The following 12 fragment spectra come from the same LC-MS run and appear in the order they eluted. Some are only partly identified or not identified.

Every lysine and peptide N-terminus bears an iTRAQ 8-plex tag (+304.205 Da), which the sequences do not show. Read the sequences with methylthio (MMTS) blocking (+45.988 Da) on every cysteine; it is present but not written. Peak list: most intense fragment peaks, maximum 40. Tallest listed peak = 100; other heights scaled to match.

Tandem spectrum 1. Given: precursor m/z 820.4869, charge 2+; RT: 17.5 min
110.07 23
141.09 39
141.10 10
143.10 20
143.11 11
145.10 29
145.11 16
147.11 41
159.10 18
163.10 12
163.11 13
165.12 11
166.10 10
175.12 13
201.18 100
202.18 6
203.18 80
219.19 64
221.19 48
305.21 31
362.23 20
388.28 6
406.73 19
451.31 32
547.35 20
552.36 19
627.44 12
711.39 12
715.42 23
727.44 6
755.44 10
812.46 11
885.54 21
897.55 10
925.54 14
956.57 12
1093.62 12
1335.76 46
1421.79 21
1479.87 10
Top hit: none found

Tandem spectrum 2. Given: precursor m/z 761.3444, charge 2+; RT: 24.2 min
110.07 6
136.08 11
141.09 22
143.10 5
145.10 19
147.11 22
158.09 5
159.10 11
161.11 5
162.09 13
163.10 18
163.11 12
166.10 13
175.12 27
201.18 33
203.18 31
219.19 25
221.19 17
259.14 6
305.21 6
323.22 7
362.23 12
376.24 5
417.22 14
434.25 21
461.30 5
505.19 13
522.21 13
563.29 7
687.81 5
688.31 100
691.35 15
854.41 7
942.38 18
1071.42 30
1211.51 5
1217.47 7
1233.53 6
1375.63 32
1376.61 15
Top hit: unidentified

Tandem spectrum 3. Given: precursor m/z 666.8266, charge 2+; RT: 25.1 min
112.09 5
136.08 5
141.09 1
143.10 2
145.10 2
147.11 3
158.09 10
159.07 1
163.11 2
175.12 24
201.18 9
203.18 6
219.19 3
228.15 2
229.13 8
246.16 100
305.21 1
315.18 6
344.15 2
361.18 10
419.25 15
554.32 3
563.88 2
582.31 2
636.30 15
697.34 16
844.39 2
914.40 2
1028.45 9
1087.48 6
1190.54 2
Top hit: no reliable match

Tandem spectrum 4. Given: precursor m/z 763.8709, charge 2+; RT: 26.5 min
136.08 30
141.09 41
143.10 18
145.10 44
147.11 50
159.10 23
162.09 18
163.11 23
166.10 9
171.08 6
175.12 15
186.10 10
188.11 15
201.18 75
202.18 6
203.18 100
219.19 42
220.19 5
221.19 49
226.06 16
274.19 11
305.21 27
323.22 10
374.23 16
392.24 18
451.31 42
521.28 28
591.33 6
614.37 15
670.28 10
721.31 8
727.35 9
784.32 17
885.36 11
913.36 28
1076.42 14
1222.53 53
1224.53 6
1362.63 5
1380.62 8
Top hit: SECNEYK, probability 0.90
Residues whose order the peaks leave open: none
Matched peaks: [(136.08, "imm Y"), (392.24, "b1"), (451.31, "y1"), (521.28, "b2"), (614.37, "y2"), (670.28, "b3"), (784.32, "b4"), (885.36, "a5"), (913.36, "b5"), (1076.42, "b6")]

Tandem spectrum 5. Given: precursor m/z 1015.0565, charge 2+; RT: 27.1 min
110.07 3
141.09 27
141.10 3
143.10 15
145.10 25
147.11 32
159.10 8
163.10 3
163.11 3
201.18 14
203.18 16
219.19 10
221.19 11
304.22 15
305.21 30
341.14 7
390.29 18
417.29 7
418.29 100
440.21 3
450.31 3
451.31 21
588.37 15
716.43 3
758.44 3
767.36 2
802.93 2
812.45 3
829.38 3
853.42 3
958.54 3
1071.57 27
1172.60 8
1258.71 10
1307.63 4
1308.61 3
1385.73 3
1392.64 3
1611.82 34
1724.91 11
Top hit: no confident match

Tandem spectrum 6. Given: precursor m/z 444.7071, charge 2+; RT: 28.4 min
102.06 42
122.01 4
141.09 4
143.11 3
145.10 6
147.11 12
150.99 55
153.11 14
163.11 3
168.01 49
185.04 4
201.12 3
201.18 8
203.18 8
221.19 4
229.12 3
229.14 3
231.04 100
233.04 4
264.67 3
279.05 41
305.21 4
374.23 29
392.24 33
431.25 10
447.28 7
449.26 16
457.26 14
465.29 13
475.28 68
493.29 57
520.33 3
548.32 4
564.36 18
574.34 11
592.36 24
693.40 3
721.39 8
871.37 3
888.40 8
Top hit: no peptide assigned

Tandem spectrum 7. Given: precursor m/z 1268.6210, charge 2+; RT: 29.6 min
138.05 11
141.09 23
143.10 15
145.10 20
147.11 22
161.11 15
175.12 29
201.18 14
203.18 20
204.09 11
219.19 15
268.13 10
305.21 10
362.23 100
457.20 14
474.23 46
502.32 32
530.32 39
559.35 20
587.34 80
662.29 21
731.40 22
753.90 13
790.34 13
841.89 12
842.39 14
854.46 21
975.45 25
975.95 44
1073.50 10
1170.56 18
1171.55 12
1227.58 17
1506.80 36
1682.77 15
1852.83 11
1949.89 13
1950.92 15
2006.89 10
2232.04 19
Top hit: unidentified

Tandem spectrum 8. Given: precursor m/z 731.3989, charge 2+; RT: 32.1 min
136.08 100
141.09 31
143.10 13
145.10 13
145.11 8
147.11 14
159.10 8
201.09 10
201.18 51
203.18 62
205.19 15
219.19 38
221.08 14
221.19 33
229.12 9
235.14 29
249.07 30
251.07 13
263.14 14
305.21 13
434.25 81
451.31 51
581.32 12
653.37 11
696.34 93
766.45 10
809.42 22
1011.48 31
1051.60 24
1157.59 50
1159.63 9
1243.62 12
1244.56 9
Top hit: EFDISDK, probability 0.85
Residues whose order the peaks leave open: S5-D6
Matched peaks: [(305.21, "whole tag"), (434.25, "b1"), (451.31, "y1"), (581.32, "b2"), (653.37, "y3"), (696.34, "b3"), (766.45, "y4"), (809.42, "b4"), (1011.48, "b6")]

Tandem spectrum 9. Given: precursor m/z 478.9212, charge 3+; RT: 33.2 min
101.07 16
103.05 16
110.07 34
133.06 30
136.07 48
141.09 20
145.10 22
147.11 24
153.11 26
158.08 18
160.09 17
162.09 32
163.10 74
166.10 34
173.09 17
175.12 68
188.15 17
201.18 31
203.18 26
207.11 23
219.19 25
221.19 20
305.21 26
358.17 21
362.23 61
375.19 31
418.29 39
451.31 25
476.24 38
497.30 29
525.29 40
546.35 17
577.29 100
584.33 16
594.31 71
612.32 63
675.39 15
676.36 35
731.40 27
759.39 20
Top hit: not identified

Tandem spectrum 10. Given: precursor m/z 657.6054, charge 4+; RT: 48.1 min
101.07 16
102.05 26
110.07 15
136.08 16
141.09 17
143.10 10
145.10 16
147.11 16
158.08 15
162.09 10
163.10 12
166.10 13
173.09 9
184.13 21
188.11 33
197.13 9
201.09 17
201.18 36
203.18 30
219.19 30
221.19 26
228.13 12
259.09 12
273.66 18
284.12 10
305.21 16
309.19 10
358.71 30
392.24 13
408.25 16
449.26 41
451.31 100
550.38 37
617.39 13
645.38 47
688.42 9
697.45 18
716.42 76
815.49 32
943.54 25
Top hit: SGPVAVQLEDAETAEEFVK, probability 0.99
Residues whose order the peaks leave open: P3-V4, L8-E16
Matched peaks: [(101.07, "imm Q"), (102.05, "imm E"), (173.09, "internal TA"), (197.13, "internal PV"), (201.09, "internal AE"), (228.13, "internal VQ"), (305.21, "whole tag"), (392.24, "b1"), (449.26, "b2"), (451.31, "y1"), (550.38, "y2"), (617.39, "a4"), (645.38, "b4"), (688.42, "a5"), (697.45, "y3"), (716.42, "b5"), (815.49, "b6"), (943.54, "b7")]

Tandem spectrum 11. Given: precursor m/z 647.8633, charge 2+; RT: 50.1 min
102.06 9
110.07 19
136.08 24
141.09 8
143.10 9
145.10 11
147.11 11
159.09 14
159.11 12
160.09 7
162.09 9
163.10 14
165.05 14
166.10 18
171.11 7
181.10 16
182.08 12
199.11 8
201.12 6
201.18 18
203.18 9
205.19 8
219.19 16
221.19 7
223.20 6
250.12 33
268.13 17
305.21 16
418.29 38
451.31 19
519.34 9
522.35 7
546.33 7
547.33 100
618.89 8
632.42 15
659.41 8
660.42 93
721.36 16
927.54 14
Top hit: unidentified

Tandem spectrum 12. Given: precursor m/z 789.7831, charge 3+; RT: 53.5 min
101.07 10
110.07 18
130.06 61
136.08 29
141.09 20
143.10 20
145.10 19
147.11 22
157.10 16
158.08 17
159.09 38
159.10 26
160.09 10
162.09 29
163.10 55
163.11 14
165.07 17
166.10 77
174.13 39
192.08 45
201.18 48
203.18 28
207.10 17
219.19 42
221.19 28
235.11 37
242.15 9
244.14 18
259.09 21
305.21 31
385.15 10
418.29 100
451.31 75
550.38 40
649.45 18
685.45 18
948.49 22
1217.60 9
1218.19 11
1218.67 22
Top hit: LPGIGCGWTILQEVVK, probability 0.90
Residues whose order the peaks leave open: P2-I4, G5-G7, W8-E13
Matched peaks: [(101.07, "imm Q"), (159.09, "imm W"), (305.21, "whole tag"), (418.29, "b1"), (451.31, "y1"), (550.38, "y2"), (649.45, "y3"), (685.45, "b4"), (948.49, "b7"), (1217.60, "b9-H2O")]

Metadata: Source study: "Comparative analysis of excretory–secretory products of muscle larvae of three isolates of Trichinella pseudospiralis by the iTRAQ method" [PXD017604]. The sample is from Trichinella pseudospiralis. Recorded for this sample: material: excretory-secretory products of muscle larvae; time: muscle larva stage; isolates mixed: USA, Australia, Russia (2 channels each). enzyme=trypsin. Tandem mass spectra were obtained on Q Exactive.